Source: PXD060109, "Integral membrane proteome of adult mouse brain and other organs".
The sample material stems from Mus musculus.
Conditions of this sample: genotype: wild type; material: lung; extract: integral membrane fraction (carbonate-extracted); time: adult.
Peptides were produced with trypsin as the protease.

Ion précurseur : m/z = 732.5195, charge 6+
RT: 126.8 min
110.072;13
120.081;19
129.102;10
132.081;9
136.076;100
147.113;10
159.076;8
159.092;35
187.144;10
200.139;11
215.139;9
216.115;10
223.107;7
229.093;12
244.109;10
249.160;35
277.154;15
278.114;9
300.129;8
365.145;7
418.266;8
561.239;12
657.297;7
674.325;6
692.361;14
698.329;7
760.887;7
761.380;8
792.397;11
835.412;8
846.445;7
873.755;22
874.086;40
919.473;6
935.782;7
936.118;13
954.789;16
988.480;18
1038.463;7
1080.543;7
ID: NNANFLSYNIYLTGWDESQANHFAVHHDEEKDVITGLK (0.90)
Modified residues: none; Calculated monoisotopic mass: 4389.0727 Da; Precursor mass error: +0.2 ppm; Share of listed intensity explained: 91%; Bonds covered: 17 of 37; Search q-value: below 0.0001; Protein match: NADPH oxidase 2 (Cybb, Q61093); Protein positions: 469-506; Species: Mus musculus; Observed mass: 4389.073 Da
Interpreted peaks:
110.072 → H immonium
120.081 → F immonium
129.102 → y1-H2O
136.076 → Y immonium
147.113 → y1
159.076 → internal TG
159.092 → W immonium
187.144 → internal LT-CO
215.139 → internal LT
216.115 → internal GW-CO
229.093 → b2
244.109 → internal GW
249.160 → internal IY-CO
277.154 → internal IY
278.114 → internal YN
300.129 → b3
365.145 → internal SYN
418.266 → y4
561.239 → b5
657.297 → b6-NH3
674.325 → b6
692.361 → y12^2+
760.887 → y13^2+
792.397 → y21^3+
835.412 → y22^3+
873.755 → y23^3+
874.086 → y23^3+ isotope
919.473 → y16^2+
935.782 → y24^3+
936.118 → y24^3+ isotope
954.789 → y25^3+
988.480 → y26^3+
1038.463 → b9
1080.543 → y19^2+